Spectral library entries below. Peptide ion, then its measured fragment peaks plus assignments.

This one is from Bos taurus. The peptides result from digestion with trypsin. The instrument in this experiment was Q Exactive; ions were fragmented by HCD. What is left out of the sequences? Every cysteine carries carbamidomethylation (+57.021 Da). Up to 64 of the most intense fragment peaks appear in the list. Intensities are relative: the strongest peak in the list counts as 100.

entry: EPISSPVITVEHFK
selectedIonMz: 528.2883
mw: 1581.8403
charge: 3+
mz_values: [143.118, 147.113, 155.117, 157.133, 169.133, 173.128, 175.119, 181.097, 183.113, 185.129, 185.165, 187.108, 197.128, 199.180, 200.140, 201.124, 209.092, 215.140, 216.060, 216.099, 227.174, 229.117, 251.150, 260.195, 294.182, 303.962, 304.002, 350.218, 364.236, 431.241, 431.740, 478.985, 479.246, 480.265, 510.200, 531.787, 535.307, 560.281, 578.832, 579.309, 581.313, 591.306, 600.383, 609.310, 609.826, 622.339, 632.325, 659.347, 692.817, 718.375, 727.474, 759.392, 760.397, 768.393, 814.395, 817.384, 817.927, 818.417, 856.513, 862.462, 873.482, 916.459, 972.545, 1069.590]
intensity_values: [14, 55, 14, 11, 44, 100, 19, 33, 17, 15, 14, 19, 38, 16, 48, 83, 44, 14, 46, 47, 17, 11, 42, 19, 25, 19, 34, 13, 20, 15, 16, 16, 12, 33, 21, 79, 55, 27, 12, 18, 39, 33, 13, 12, 52, 15, 18, 28, 21, 15, 51, 12, 58, 34, 15, 17, 31, 27, 17, 20, 68, 21, 21, 17]
annotation: [null, "y_1", null, null, null, null, null, null, null, null, null, null, null, null, null, null, "b_2-H2O", null, null, null, null, null, null, null, "y_2", null, null, null, null, "y_3", null, null, null, null, null, null, "y_9²⁺", "y_4", null, null, null, null, null, null, null, "y_11²⁺", null, "y_5", null, null, null, null, "y_6", null, null, null, null, null, null, null, "y_7", null, "y_8", "y_9"]
Conf.: firm

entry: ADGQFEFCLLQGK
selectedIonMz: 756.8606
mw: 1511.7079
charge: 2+
mz_values: [147.113, 159.092, 173.129, 175.119, 183.149, 186.088, 187.072, 187.107, 195.077, 200.138, 201.123, 204.134, 215.140, 215.756, 226.120, 230.114, 231.113, 243.109, 244.094, 246.154, 249.125, 260.198, 261.120, 301.117, 304.000, 314.182, 315.169, 321.095, 330.182, 332.193, 354.142, 372.154, 445.277, 456.187, 470.334, 474.199, 519.223, 555.281, 558.363, 652.342, 663.334, 718.394, 747.403, 748.360, 760.880, 792.422, 811.410, 852.944, 865.462, 911.956, 912.469, 916.483, 921.456, 960.524, 960.983, 970.491, 994.499, 1079.523, 1136.588, 1141.570, 1283.657, 1313.637, 1314.641, 1380.622]
intensity_values: [26, 15, 13, 20, 10, 26, 22, 10, 8, 9, 23, 42, 10, 100, 10, 15, 19, 19, 10, 31, 9, 12, 19, 9, 20, 15, 20, 25, 30, 28, 14, 10, 22, 13, 34, 9, 10, 8, 15, 37, 12, 32, 8, 10, 15, 8, 11, 10, 51, 10, 10, 22, 11, 10, 8, 8, 57, 10, 11, 67, 13, 12, 13, 8]
annotation: ["y_1", null, null, null, null, null, "b_2", "y_2-NH3", null, null, null, "y_2", null, null, null, null, null, null, "b_3", null, null, null, null, "internal-DGQ", null, "y_3-H2O", "y_3-NH3", null, null, "y_3", "b_4-H2O", "b_4", "y_4", null, null, null, "b_5", null, "y_5", null, null, "y_6", null, null, null, null, null, null, "y_7", null, null, null, null, null, null, null, "y_8", null, null, "y_9", null, null, null, null]
Conf.: firm